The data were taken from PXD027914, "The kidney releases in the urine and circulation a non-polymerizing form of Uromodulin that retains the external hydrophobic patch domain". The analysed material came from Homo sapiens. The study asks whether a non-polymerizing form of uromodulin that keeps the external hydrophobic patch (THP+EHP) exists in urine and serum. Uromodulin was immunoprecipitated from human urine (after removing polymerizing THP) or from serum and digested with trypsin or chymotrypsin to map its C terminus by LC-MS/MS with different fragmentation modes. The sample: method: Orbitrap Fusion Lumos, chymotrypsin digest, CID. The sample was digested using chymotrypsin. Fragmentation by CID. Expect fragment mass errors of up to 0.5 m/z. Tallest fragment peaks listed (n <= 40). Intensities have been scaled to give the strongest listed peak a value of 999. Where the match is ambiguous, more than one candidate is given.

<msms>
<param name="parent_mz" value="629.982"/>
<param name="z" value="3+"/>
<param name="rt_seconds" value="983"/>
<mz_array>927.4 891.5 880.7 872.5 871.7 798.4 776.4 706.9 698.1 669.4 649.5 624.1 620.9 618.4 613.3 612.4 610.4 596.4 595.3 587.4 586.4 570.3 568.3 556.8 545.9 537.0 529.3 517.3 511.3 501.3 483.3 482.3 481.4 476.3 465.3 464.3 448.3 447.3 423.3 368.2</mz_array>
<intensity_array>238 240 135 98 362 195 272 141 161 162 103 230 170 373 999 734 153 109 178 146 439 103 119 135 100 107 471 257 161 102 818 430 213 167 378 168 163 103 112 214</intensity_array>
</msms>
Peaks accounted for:
476.3 → y5
776.4 → y8 +GKD
481.4 → y10++ +GK
545.9 → y11++ +E
610.4 → y12++ +E
483.3 → y14+++ +VE
529.3 → y15+++ +H
669.4 → b5
798.4 → b6 +E
927.4 → b7 +E
464.3 → b7++
556.8 → b9++ +GK
649.5 → b11++ +GK
706.9 → b12++ +D
871.7 → b16++
423.3 → b3-H2O
624.1 → p-H2O+++
Assignment: RFHVEEEGKGKDASGNK [strong]
Explained intensity: 41%
Cleavages seen: 9 of 16
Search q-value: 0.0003
Protein: Phosphoglycerate kinase 1 (PGK1, P00558)